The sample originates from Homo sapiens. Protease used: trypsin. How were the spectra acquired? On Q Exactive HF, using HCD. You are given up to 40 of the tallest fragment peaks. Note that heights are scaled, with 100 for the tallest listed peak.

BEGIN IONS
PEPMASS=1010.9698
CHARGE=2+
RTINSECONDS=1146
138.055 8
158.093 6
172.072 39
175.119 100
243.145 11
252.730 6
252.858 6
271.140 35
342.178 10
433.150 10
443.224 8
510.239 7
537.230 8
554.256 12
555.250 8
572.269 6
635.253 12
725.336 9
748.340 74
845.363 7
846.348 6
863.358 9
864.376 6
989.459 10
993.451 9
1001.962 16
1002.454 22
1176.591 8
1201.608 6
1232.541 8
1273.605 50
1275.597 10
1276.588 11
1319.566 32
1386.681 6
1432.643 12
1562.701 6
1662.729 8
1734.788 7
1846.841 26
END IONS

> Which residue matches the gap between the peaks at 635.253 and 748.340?
A gap of 113.087 fits leucine or isoleucine (L/I), residue mass 113.084.

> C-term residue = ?
Arginine [R].

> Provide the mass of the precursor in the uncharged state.
It is 2019.925 Da, since (m/z − 1.00728) × 2 gives that value.

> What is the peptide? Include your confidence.
GNVATEISTERDLGQC[Carbamidomethyl]DR
Chance of being right: 0.99

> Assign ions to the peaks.
175.119 is y1, 635.253 is y5, 748.340 is y6, 863.358 is y7, 725.336 is y12^2, 172.072 is b2, 271.140 is b3, 342.178 is b4, 443.224 is b5, 572.269 is b6, 1273.605 is b12, 1386.681 is b13, 1846.841 is b17, 158.093 is y1-NH3, 433.150 is y3-NH3, 845.363 is y7-H2O, 846.348 is y7-NH3, 1232.541 is y10-NH3, 1319.566 is y11-NH3, 1432.643 is y12-NH3, 1662.729 is y14-NH3, 554.256 is b6-H2O, 555.250 is b6-NH3, 243.145 is a3, 1001.962 is precursor-H2O^2, 1002.454 is precursor-NH3^2

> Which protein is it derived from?
Apolipoprotein B-100 (APOB, P04114), residues 197 to 214.

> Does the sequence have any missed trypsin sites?
After R11; 1 in total.

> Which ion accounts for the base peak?
Peak m/z 175.119 -> y1: the last residue (R), charge 1+.

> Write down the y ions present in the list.
y1, y5, y6, y7 and y12.